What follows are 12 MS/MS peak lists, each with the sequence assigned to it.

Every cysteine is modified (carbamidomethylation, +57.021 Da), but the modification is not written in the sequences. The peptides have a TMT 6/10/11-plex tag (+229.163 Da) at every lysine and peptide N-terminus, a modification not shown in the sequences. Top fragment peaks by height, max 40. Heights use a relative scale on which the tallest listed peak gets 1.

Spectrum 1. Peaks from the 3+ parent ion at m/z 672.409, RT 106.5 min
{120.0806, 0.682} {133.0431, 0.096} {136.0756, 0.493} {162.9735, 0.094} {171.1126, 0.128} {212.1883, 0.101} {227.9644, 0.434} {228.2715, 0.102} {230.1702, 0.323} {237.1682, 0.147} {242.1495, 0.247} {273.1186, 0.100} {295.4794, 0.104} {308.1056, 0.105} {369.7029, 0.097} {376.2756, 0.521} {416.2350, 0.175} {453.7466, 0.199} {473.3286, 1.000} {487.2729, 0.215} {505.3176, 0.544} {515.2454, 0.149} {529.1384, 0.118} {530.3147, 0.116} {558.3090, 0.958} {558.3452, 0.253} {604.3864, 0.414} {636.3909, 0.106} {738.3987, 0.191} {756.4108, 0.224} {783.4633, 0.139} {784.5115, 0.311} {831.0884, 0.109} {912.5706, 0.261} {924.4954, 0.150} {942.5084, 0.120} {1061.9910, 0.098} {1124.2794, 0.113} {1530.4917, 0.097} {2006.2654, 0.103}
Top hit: INTLLQVADTLVEK
Estimated confidence: good, 90%
Intensity explained: 26%; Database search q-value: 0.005; Residues whose order the peaks leave open: I1-T3, V7-L11
Interpreted peaks: 376.2756 y1; 505.3176 y2; 604.3864 y3; 558.3452 b3; 784.5115 b5; 912.5706 b6; 230.1702 whole tag

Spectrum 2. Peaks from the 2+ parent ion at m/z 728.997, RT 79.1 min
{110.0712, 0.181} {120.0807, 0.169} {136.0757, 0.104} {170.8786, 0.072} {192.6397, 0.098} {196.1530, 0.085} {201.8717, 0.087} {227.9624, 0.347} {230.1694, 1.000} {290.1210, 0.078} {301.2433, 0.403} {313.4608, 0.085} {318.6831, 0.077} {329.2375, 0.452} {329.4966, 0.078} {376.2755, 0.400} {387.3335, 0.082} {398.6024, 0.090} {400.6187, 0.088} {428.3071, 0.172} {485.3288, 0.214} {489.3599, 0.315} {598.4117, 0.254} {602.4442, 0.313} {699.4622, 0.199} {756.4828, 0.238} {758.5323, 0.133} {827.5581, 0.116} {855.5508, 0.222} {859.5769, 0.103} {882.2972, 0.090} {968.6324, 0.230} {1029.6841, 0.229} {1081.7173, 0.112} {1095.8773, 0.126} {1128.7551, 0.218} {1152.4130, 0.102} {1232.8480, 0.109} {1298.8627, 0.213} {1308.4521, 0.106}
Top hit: VVGLTGVLIK
Estimated confidence: firm, 99%
Intensity explained: 68%; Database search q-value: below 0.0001; Residues whose order the peaks leave open: none
Interpreted peaks: 376.2755 y1; 489.3599 y2; 602.4442 y3; 758.5323 y5; 859.5769 y6; 1029.6841 y8; 1128.7551 y9; 329.2375 b1; 428.3071 b2; 485.3288 b3; 598.4117 b4; 699.4622 b5; 756.4828 b6; 855.5508 b7; 968.6324 b8; 1081.7173 b9; 301.2433 a1; 827.5581 a7; 230.1694 whole tag

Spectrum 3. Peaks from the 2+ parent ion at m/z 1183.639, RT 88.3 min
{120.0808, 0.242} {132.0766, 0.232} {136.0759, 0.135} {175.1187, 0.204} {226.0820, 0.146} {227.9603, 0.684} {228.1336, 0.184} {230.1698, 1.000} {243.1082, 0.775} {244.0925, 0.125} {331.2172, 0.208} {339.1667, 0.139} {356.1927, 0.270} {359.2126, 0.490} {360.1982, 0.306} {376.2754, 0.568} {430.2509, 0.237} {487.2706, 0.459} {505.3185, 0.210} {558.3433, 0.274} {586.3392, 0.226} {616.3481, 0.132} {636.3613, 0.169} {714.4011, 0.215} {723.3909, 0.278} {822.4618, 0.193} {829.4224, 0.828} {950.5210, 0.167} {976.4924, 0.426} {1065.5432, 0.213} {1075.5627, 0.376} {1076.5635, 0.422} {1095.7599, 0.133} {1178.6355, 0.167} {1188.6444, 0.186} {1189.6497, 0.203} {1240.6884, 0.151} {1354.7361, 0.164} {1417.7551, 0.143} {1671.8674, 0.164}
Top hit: EAGVQDFVLLDQVSMEK
Estimated confidence: firm, 99%
Intensity explained: 70%; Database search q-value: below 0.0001; Species: Drosophila melanogaster; Residues whose order the peaks leave open: none
Interpreted peaks: 376.2754 y1; 505.3185 y2; 636.3613 y3; 723.3909 y4; 822.4618 y5; 950.5210 y6; 1065.5432 y7; 1178.6355 y8; 359.2126 b1; 430.2509 b2; 487.2706 b3; 586.3392 b4; 714.4011 b5; 829.4224 b6; 976.4924 b7; 1075.5627 b8; 1188.6444 b9; 331.2172 a1; 558.3433 a4; 228.1336 int. VQ; 244.0925 int. QD; 356.1927 int. AGVQ; 120.0808 immonium F; 230.1698 whole tag; 1076.5635 b8 iso1; 1189.6497 b9 iso1

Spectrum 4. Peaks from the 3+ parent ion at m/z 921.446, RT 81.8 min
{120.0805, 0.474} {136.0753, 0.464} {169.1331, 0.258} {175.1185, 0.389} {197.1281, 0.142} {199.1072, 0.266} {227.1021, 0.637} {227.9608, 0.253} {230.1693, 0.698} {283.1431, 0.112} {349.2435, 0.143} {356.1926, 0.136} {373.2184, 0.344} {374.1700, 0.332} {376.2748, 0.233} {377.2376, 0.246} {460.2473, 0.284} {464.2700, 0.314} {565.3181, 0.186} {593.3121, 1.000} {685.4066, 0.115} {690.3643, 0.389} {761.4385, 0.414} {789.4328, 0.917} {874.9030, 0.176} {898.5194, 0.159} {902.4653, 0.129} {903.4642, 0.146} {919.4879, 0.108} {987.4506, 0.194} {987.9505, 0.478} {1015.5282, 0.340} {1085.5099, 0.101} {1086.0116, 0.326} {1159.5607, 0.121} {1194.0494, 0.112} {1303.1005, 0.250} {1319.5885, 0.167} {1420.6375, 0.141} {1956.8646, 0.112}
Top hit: FSEPVPEFYTCGAEGFWRPTR
Estimated confidence: good, 90%
Intensity explained: 81%; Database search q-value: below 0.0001; Residues whose order the peaks leave open: P6-E7, F8-E14, G15-R18, P19-T20
Interpreted peaks: 175.1185 y1; 373.2184 y3; 919.4879 y7; 460.2473 y7++; 987.4506 y16++; 1085.5099 y18++; 377.2376 b1; 464.2700 b2; 593.3121 b3; 690.3643 b4; 789.4328 b5; 1015.5282 b7; 356.1926 y3-NH3; 902.4653 y7-NH3; 1159.5607 y10-NH3; 1319.5885 y11-NH3; 1420.6375 y12-NH3; 1956.8646 y16-NH3; 349.2435 a1; 565.3181 a3; 761.4385 a5; 169.1331 int. PV-CO; 197.1281 int. PV; 199.1072 int. PT; 227.1021 int. EP; 374.1700 int. PEF; 120.0805 immonium F; 136.0753 immonium Y; 230.1693 whole tag; 903.4642 y7-NH3 iso1

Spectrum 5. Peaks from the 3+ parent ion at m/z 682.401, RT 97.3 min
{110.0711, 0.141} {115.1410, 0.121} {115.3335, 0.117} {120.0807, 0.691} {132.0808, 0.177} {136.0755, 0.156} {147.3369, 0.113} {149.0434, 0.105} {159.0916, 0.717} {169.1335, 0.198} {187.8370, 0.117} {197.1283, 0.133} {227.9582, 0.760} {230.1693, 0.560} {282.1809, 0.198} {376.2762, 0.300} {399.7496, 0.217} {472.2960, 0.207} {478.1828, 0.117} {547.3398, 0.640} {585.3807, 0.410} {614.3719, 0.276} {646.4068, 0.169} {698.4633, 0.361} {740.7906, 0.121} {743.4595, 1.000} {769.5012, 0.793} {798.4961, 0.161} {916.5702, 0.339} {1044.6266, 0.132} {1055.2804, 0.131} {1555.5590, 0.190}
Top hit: ELILAFAWEPVGNK
Estimated confidence: firm, 99%
Intensity explained: 66%; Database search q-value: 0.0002; Species: Drosophila melanogaster; Residues whose order the peaks leave open: E1-L2, A7-E9, G12-N13
Interpreted peaks: 376.2762 y1; 547.3398 y3; 646.4068 y4; 743.4595 y5; 472.2960 b2; 585.3807 b3; 698.4633 b4; 769.5012 b5; 916.5702 b6; 169.1335 int. PV-CO; 197.1283 int. PV; 120.0807 immonium F; 159.0916 immonium W; 230.1693 whole tag

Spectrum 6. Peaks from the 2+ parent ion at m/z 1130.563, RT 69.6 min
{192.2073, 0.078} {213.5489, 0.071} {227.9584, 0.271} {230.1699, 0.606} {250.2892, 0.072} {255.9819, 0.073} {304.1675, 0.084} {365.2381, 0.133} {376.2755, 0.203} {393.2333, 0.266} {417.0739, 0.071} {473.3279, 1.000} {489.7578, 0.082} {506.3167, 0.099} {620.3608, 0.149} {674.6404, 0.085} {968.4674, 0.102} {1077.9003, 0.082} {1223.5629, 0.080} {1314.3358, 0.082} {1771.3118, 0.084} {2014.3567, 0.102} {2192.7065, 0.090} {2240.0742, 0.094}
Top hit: YINSTCICSWGTDPK
Estimated confidence: good, 90%
Intensity explained: 65%; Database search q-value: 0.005; Species: Drosophila melanogaster; Residues whose order the peaks leave open: S4-C6, I7-D13
Interpreted peaks: 376.2755 y1; 473.3279 y2; 393.2333 b1; 506.3167 b2; 620.3608 b3; 968.4674 b6; 1223.5629 b8-H2O; 365.2381 a1; 230.1699 whole tag

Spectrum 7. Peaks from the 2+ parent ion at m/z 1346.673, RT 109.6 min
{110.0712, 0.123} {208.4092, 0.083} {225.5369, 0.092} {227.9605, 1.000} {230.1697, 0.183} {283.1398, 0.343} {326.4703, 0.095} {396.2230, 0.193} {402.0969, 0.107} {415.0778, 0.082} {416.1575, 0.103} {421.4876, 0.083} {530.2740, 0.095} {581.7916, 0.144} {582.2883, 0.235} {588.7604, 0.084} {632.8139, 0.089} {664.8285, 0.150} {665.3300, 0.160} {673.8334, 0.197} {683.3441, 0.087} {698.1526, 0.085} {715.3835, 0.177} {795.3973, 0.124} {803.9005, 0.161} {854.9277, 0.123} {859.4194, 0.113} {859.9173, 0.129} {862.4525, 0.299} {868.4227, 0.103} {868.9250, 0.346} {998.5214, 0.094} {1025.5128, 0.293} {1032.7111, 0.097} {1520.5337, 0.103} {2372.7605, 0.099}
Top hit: DIEQFYHTTIEEMPANIADLI
Estimated confidence: good, 90%
Intensity explained: 39%; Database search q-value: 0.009; Residues whose order the peaks leave open: D1-Q4, H7-E11, M13-I21
Interpreted peaks: 715.3835 b4; 862.4525 b5; 1025.5128 b6; 803.9005 b11++; 868.4227 b12++; 859.4194 b12-H2O++; 859.9173 b12-NH3++; 283.1398 int. PAN; 396.2230 int. PANI; 582.2883 int. PANIAD; 110.0712 immonium H; 230.1697 whole tag

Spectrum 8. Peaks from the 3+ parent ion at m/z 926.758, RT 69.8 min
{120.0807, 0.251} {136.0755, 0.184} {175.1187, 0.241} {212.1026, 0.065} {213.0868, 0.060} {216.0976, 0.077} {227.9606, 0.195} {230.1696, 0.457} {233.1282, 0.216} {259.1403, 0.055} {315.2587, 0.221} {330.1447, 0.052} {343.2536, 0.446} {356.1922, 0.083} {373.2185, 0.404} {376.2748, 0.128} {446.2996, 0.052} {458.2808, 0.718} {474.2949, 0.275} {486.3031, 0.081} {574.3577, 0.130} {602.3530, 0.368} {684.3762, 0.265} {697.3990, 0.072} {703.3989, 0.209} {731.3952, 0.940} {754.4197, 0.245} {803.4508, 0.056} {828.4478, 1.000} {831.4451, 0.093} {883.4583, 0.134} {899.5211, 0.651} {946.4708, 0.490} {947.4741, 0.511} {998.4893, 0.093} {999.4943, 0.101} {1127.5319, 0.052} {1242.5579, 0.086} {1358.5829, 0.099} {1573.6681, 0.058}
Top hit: IDPEFDPYSQDDEDEGPNLPTR
Estimated confidence: firm, 99%
Intensity explained: 56%; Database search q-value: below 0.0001; Species: Drosophila melanogaster; Residues whose order the peaks leave open: P3-E4, P7-D11, P17-N18, P20-T21
Interpreted peaks: 175.1187 y1; 373.2185 y3; 486.3031 y4; 697.3990 y6; 754.4197 y7; 883.4583 y8; 998.4893 y9; 1127.5319 y10; 1242.5579 y11; 343.2536 b1; 458.2808 b2; 684.3762 b4; 831.4451 b5; 946.4708 b6; 259.1403 y2-NH3; 356.1922 y3-NH3; 315.2587 a1; 803.4508 a5; 212.1026 int. PN; 213.0868 int. DP; 216.0976 int. SQ; 120.0807 immonium F; 136.0755 immonium Y; 230.1696 whole tag; 947.4741 b6 iso1; 999.4943 y9 iso1

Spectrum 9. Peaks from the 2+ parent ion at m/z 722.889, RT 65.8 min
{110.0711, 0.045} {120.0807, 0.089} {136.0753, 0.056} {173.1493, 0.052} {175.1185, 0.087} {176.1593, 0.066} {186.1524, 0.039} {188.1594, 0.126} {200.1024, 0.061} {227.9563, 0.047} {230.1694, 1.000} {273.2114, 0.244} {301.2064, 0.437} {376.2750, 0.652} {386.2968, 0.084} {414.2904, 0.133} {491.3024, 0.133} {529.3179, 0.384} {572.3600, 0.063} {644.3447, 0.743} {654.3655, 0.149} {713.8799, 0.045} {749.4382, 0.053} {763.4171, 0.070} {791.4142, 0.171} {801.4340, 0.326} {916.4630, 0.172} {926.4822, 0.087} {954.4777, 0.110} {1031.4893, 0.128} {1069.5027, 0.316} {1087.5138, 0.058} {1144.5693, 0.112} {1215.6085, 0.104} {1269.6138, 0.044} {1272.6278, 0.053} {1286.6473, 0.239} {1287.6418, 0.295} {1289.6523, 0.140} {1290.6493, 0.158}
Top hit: ALDDFYDK
Estimated confidence: firm, 99%
Intensity explained: 77%; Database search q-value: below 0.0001; Species: Drosophila melanogaster; Residues whose order the peaks leave open: none
Interpreted peaks: 376.2750 y1; 491.3024 y2; 654.3655 y3; 801.4340 y4; 916.4630 y5; 1031.4893 y6; 1144.5693 y7; 301.2064 b1; 414.2904 b2; 529.3179 b3; 644.3447 b4; 791.4142 b5; 954.4777 b6; 1069.5027 b7; 273.2114 a1; 386.2968 a2; 763.4171 a5; 926.4822 a6; 713.8799 p-H2O++; 120.0807 immonium F; 136.0753 immonium Y; 230.1694 whole tag

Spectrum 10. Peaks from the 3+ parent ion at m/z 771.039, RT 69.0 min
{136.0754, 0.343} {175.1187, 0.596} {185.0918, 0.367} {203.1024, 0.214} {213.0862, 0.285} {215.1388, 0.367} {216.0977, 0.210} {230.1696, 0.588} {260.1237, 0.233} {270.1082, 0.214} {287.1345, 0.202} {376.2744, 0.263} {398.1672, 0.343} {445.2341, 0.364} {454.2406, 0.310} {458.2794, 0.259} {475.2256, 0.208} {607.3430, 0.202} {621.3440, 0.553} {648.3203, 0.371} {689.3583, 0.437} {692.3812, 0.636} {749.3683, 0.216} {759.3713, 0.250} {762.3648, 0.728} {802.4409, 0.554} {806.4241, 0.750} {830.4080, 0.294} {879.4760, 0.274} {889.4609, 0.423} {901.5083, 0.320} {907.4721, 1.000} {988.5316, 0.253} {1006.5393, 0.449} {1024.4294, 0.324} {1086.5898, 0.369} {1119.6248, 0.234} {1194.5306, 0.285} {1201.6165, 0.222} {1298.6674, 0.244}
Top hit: MTADNIEIGICDQNGFQR
Estimated confidence: good, 90%
Intensity explained: 21%; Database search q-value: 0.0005; Species: Drosophila melanogaster; Residues whose order the peaks leave open: M1-D4, I6-I8, G9-I10, C11-D12, Q13-Q17
Interpreted peaks: 175.1187 y1; 749.3683 y6; 1024.4294 y8; 1194.5306 y10; 648.3203 b4; 762.3648 b5; 230.1696 whole tag

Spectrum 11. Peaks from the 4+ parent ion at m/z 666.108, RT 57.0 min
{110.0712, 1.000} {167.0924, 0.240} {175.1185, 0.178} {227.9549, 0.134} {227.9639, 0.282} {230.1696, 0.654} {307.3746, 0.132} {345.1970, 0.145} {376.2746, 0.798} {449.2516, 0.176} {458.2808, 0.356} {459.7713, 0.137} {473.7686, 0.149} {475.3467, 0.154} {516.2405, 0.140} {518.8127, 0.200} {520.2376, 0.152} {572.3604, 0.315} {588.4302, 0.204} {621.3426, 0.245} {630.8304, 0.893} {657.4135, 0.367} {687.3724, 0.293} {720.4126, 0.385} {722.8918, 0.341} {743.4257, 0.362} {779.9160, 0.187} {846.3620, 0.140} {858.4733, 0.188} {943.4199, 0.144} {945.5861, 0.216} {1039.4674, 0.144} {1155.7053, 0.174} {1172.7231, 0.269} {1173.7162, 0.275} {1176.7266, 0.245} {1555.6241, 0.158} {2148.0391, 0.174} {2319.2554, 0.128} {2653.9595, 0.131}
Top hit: IDHTLHAENLANEEAANNVK
Estimated confidence: good, 90%
Intensity explained: 47%; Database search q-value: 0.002; Species: Drosophila melanogaster; Residues whose order the peaks leave open: I1-D2, H3-H6, A7-N9, E13-N18
Interpreted peaks: 376.2746 y1; 475.3467 y2; 458.2808 b2; 473.7686 b6++; 630.8304 b9++; 687.3724 b10++; 722.8918 b11++; 779.9160 b12++; 572.3604 y3-NH3; 110.0712 immonium H; 230.1696 whole tag

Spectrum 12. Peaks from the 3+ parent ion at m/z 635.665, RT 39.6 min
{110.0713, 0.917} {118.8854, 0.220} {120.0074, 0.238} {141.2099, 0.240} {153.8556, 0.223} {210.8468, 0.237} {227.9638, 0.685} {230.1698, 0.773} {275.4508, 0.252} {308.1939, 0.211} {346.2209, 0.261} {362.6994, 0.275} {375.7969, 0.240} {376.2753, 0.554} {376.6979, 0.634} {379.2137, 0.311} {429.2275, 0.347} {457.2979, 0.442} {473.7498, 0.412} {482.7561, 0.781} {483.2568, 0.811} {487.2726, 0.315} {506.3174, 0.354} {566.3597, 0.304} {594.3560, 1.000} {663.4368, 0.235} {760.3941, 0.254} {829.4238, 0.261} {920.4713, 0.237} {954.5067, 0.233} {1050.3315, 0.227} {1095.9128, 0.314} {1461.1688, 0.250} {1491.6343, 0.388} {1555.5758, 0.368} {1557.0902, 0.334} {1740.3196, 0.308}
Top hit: EQHQQAPPPVYPER
Estimated confidence: good, 90%
Intensity explained: 24%; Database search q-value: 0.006; Residues whose order the peaks leave open: E1-Q2, H3-Q4, Q5-A6, P9-R14
Interpreted peaks: 760.3941 y6; 429.2275 y7++; 954.5067 y8; 487.2726 b2; 376.6979 b4++; 110.0713 immonium H; 230.1698 whole tag

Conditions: organism=Drosophila melanogaster. The study asks how the Cul4-DDB1 substrate receptor BRWD3 controls H3K4 methylation in Drosophila. Anti-HA immunoprecipitates from embryos expressing BRWD3-HA and from Oregon-R control embryos (three biological replicates each) were TMT-labelled, pooled and analysed together to find BRWD3 interactors. Conditions of this sample: material: embryos; time: 18-24 h after egg laying; extract: anti-HA immunoprecipitation; mixed conditions: BRWD3-HA IP and Oregon-R control IP, 3 replicates each. The protease used was trypsin. Data were collected with HCD fragmentation on Orbitrap Fusion.